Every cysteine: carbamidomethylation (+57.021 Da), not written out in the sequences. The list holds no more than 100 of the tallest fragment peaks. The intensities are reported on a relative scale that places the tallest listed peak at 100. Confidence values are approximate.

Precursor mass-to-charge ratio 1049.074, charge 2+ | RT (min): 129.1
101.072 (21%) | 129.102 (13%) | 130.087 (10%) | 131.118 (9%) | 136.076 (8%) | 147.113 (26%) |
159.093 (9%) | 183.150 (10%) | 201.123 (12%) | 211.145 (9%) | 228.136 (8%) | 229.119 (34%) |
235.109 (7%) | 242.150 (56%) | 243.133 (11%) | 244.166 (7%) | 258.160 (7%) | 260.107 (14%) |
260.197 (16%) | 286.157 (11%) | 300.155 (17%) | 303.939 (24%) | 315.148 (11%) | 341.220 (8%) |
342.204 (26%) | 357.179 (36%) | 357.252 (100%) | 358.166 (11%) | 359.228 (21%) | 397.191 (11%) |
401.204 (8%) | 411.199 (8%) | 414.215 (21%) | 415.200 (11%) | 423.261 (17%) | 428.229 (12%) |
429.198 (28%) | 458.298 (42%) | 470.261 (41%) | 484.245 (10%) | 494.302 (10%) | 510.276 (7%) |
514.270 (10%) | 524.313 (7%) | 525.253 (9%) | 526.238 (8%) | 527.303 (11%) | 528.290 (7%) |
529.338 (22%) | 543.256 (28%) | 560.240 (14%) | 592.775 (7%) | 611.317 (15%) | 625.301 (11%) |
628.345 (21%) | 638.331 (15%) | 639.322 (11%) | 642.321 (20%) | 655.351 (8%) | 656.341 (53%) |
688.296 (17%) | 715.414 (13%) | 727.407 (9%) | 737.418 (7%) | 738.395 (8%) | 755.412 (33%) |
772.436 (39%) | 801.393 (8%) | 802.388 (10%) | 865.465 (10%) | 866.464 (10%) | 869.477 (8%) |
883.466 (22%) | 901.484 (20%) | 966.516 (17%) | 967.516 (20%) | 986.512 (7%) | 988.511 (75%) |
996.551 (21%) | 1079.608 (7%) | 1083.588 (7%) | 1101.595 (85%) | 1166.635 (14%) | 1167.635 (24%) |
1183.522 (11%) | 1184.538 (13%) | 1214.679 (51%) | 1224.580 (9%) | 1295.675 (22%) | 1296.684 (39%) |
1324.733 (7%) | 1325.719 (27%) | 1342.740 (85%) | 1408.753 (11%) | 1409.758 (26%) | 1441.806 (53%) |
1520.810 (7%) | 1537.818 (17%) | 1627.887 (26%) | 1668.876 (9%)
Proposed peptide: LDLQWVQILSEGWATPLK
Assignment confidence: firm, 99%
Other contenders: n/a
Modifications: none
Calculated mass: 2096.1306 Da
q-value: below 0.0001
Precursor neutral mass: 2096.133 Da
Order not shown by the fragments: L1-D2
Fragment matches:
147.113  y1+
260.197  y2+
357.252  y3+
458.298  y4+
529.338  y5+
715.414  y6+
772.436  y7+
901.484  y8+
988.511  y9+
1101.595  y10+
1214.679  y11+
1342.740  y12+
1441.806  y13+
1627.887  y14+
229.119  b2+
342.204  b3+
470.261  b4+
656.341  b5+
755.412  b6+
883.466  b7+
996.551  b8+
1325.719  b11+
129.102  y1-H2O+
130.087  y1-NH3+
1083.588  y10-H2O+
1324.733  y12-H2O+
869.477  y15-H2O++
638.331  b5-H2O+
865.465  b7-H2O+
201.123  a2+
628.345  a5+
183.150  int PL-CO
211.145  int PL
228.136  int VQ
242.150  int LQ
258.160  int WV-CO
286.157  int WV
315.148  int QW
341.220  int VQI
357.179  int DLQ
414.215  int QWV
428.229  int LQW
543.256  int DLQW
101.072  imm. Q
159.093  imm. W
866.464  b7-H2O+ isotope

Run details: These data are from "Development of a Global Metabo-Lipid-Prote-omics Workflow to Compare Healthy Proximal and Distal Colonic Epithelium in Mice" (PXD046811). Sample: Mus musculus. Proteolysis was carried out with trypsin. The mass spectrometer used was Q Exactive HF-X, with HCD as the fragmentation method.